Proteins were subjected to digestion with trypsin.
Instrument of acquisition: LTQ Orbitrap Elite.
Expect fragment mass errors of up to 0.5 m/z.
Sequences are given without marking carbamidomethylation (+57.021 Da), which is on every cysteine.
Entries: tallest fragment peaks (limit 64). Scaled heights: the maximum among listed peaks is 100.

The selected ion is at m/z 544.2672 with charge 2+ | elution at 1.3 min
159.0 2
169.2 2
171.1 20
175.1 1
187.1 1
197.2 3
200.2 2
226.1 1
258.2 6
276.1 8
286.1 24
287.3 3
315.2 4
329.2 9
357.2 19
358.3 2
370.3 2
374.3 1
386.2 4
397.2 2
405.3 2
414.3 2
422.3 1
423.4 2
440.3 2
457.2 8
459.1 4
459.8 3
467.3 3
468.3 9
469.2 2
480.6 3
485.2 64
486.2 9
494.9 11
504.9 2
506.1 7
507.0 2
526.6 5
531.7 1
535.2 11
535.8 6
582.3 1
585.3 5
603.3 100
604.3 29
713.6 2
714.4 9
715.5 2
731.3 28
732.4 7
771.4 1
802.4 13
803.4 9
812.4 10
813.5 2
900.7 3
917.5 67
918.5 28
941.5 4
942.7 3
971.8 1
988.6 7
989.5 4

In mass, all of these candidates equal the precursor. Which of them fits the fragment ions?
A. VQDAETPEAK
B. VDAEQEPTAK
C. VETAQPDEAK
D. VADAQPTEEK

D fits best. b and y ions matched to peaks: 4 for A, 5 for B, 3 for C and 17 for D.

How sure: 99%
Annotated peaks: {"y2": 276.1, "y4": 506.1, "y5": 603.3, "y6": 731.3, "y7": 802.4, "y8": 917.5, "y9": 988.6, "y9++": 494.9, "b2": 171.1, "b3": 286.1, "b4": 357.2, "b5": 485.2, "b6": 582.3, "b8": 812.4, "b9": 941.5, "y5-H2O": 585.3, "b5-H2O": 467.3, "a4": 329.2, "a5": 457.2, "prec-H2O++": 535.2, "b4 iso1": 358.3, "b5 iso1": 486.2, "y4 iso1": 507.0, "y5 iso1": 604.3, "y6 iso1": 732.4, "b8 iso1": 813.5, "y8 iso1": 918.5, "b9 iso1": 942.7, "y9 iso1": 989.5}